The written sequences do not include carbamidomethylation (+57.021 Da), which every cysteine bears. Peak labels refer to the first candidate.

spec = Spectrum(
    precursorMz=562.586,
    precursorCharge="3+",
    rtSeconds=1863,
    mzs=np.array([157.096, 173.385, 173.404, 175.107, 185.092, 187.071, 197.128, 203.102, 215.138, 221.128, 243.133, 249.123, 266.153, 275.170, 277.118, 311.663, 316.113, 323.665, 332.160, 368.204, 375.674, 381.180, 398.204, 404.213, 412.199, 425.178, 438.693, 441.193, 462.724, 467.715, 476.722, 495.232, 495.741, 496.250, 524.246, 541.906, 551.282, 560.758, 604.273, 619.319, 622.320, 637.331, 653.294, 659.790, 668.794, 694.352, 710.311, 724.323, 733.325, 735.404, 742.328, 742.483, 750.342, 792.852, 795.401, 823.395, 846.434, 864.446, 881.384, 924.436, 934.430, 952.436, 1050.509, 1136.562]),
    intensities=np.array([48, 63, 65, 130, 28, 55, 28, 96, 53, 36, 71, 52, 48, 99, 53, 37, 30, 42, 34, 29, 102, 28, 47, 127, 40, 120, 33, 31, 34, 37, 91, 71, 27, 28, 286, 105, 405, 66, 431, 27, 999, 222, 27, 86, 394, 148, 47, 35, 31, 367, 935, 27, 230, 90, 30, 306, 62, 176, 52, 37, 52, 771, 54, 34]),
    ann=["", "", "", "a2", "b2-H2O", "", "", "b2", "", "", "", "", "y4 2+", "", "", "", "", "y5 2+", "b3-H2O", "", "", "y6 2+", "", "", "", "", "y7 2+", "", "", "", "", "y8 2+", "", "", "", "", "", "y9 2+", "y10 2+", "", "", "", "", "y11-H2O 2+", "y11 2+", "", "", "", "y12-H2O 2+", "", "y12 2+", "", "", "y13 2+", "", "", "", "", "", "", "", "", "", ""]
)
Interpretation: TTFESMLDDDARER, probability 99%
PTMs: none; Chemical formula: C68H108N20O28S; Calculated mass: 1684.7363 Da; Matched intensity: 30%; Bond coverage: 10 of 13

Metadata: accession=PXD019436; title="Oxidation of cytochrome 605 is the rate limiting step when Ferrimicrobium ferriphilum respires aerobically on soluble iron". Derived from Ferrimicrobium acidiphilum DSM 19497. Sample conditions: run type: fraction series; strain: DSM 19497; material: cells; fraction: basic reverse phase fraction 05. The digest was prepared with trypsin. The measurements used Orbitrap Fusion as the mass spectrometer and HCD for fragmentation.